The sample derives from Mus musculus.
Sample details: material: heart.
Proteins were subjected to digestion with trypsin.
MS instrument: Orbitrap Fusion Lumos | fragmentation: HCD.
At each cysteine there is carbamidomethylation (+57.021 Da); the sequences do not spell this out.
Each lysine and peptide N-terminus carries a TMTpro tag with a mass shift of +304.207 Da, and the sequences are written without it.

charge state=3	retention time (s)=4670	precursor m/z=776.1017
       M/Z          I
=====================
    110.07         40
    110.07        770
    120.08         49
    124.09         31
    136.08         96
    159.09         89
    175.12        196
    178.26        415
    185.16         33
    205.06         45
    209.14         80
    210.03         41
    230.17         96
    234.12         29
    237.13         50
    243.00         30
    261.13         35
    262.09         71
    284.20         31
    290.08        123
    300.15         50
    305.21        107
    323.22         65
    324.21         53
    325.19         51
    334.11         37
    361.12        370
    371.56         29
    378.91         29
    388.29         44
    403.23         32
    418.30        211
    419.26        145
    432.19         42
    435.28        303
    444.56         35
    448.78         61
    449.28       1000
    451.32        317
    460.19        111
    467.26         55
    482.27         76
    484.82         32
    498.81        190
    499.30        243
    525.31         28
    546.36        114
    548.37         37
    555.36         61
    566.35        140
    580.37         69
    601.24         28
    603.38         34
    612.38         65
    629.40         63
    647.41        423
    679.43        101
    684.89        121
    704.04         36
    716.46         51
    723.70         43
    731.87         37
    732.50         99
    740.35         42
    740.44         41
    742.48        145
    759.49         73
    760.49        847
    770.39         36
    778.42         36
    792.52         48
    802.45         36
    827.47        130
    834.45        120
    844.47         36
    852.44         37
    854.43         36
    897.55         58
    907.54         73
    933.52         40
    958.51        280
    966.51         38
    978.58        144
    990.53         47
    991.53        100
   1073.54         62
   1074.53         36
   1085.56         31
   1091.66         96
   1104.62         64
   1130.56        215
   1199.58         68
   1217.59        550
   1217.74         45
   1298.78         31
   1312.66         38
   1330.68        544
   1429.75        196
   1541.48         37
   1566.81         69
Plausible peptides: {"IQTLHVLSGDMSQLPAGVR": "99%"}
Formula: C95[13C]7H173N27[15N]2O30S
Precursor mass error: +1.4 ppm
Cleavages seen: 15 of 18
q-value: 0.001
Taxon: Mus musculus
Measured neutral mass: 2325.283 Da
Ions assigned:
110.07,immonium H
175.12,y1
209.14,int. HV-CO
237.13,int. HV
305.21,cleaved tag
325.19,int. PAGV
334.11,int. DMS
418.30,b1
449.28,b5 2+
482.27,y5-NH3
498.81,b6 2+
499.30,y5
546.36,b2
555.36,b7 2+
612.38,y6
629.40,b3-H2O
647.41,b3
684.89,b10 2+
732.50,a4
740.44,y7
742.48,b4-H2O
760.49,b4
827.47,y8
897.55,b5
958.51,y9
1073.54,y10
1130.56,y11
1199.58,y12-H2O
1217.59,y12
1312.66,y13-H2O
1330.68,y13
1429.75,y14
1566.81,y15